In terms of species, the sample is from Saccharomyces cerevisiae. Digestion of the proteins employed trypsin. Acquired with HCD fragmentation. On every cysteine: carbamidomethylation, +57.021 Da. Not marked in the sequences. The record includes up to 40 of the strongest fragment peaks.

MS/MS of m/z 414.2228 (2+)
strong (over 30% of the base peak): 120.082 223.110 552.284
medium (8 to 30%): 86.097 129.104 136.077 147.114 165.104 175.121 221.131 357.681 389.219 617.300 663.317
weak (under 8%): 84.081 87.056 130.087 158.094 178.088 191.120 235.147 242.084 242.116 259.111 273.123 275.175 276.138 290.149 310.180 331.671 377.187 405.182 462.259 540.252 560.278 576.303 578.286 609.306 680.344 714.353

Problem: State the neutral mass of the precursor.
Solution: From (m/z − 1.00728) × 2 we get 826.431 Da.

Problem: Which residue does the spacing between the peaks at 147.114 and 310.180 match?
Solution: The distance between the peaks is 163.066, which fits the residue mass of tyrosine (Y), 163.063.

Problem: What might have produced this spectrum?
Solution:
#1 LPGSYYK 99%

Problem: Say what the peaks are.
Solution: 84.08 Imm-K-NH3; 86.10 Imm-L/I; 129.10 y1-H2O; 130.09 y1-NH3; 136.08 Imm-Y; 147.11 y1; 242.12 PGS internal; 310.18 y2; 357.68 y6++; 405.18 PGSY internal; 560.28 y4; 617.30 y5; 663.32 b6-H2O; 714.35 y6

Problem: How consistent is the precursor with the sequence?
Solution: Since the calculated m/z is 414.2185, the error works out to +10.3 ppm.

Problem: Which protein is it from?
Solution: Trehalose synthase complex regulatory subunit TSL1 (TSL1, P38427), residues 917 to 923; number of other genes with the same peptide: 1.

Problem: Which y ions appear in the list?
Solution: y1, y2, y4, y5 and y6.

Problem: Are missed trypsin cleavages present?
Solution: It has none.